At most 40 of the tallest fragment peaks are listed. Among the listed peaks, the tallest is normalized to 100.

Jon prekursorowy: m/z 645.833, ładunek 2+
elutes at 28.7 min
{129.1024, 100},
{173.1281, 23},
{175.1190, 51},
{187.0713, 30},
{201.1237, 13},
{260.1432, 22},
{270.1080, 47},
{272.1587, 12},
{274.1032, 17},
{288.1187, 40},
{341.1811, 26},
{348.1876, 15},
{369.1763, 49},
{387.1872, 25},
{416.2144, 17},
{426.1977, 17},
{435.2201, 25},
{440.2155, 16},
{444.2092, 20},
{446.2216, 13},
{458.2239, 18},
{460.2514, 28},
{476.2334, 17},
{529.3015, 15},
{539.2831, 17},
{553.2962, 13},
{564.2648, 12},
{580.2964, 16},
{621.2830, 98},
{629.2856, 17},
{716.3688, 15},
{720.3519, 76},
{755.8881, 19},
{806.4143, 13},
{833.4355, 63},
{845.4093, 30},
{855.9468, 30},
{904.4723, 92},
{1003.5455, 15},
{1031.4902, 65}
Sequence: GETVALVGESGSGK
Confidence in the match: 99%
Lower-ranked matches: none close
Formula: C53H91N15O22
Theoretical neutral mass: 1289.6463 Da
Share of listed intensity explained: 64%
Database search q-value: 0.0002
Protein's organism: Paracoccus denitrificans
Order not fixed by the main ion series: G1-E2, G11-K14
Peak identities: {"348.1876": "y4", "435.2201": "y5", "564.2648": "y6", "621.2830": "y7", "720.3519": "y8", "833.4355": "y9", "904.4723": "y10", "1003.5455": "y11", "187.0713": "b2", "288.1187": "b3", "387.1872": "b4", "458.2239": "b5", "129.1024": "y1-H2O", "270.1080": "b3-H2O", "369.1763": "b4-H2O", "440.2155": "b5-H2O", "553.2962": "b6-H2O", "173.1281": "TV-CO internal", "201.1237": "TV internal", "272.1587": "TVA internal", "274.1032": "GES internal"}

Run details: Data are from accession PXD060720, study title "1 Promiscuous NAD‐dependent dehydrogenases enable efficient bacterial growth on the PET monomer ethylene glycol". organism=Paracoccus denitrificans SD1. Sample details: material: cells. The proteins were cleaved with trypsin. Setup: Orbitrap Exploris 480, HCD.